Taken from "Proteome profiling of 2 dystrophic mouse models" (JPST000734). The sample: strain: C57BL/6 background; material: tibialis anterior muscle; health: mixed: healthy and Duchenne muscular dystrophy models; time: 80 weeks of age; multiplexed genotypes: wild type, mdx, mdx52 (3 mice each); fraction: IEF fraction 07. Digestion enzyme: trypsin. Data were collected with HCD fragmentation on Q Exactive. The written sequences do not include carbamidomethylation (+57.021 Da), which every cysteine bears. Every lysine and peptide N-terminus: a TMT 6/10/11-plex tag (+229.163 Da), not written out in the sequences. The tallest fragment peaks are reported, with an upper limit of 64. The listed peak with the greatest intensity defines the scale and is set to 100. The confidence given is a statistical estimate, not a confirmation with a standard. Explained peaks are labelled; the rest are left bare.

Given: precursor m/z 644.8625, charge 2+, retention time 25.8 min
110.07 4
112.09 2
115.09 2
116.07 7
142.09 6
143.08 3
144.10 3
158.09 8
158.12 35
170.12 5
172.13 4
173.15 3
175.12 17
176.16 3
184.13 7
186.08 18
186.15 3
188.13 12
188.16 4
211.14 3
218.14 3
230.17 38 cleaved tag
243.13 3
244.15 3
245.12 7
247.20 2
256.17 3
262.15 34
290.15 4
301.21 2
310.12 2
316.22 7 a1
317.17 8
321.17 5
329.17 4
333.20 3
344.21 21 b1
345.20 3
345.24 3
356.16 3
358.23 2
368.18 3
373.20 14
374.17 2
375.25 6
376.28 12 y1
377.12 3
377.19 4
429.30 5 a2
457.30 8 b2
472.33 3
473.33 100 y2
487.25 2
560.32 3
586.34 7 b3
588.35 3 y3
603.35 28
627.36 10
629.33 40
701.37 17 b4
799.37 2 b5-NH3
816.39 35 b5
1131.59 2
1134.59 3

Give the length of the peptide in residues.
The peptide has 7 residues.

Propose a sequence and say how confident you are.
NIEDDPK
Match confidence: 99%
Alternatives: nothing close

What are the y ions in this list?
y1, y2 and y3.

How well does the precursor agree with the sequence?
Compared with the calculated m/z (644.8611), the error amounts to +2.2 ppm.